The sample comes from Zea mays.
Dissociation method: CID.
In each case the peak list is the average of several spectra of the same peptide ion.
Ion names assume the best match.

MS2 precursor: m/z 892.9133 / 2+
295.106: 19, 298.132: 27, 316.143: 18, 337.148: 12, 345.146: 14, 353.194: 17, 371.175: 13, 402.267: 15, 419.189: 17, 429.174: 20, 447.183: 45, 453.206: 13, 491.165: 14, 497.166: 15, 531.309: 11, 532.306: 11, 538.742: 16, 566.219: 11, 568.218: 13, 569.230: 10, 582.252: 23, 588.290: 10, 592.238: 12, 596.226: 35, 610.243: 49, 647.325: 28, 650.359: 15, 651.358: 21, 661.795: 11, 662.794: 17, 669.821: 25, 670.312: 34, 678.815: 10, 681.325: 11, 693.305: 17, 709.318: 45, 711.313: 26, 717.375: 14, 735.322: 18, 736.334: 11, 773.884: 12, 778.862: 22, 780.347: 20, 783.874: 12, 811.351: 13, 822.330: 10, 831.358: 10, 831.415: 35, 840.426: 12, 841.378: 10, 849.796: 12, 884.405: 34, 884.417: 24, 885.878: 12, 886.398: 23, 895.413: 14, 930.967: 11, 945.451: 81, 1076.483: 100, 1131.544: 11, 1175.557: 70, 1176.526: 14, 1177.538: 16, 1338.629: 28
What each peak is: y4 (402.267), y5 +E (531.309), y7 +AD (717.375), y8 +N (831.415), y9 +N (945.451), y10 +M (1076.483), y10++ (538.742), y11 +V (1175.557), y11++ (588.290), y12 +Y (1338.629), y12++ (669.821), y13++ +M (735.322), y14++ +S (778.862), b3 +IDS (316.143), b4 +M (447.183), b5 +Y (610.243), b6 +V (709.318), b3-H2O (298.132), b4-H2O (429.174), b5-H2O (592.238), b7-H2O (822.330), a4 (419.189), a5 (582.252), a6 (681.325), parent-NH3++ (884.405), int(MY) (295.106), int(DSMY) (497.166), y12++ M+1 (670.312)
Proposed sequence: IDSMYVMNNADEAALK
How sure: almost certain, 99%
Competing matches: none close
Mods: none; Elemental formula: C75H121N19O27S2; Calculated mass: 1783.8121 Da; Bond coverage: 10 of 15; Order not shown by the fragments: I1-D2, A10-D11, A13-K16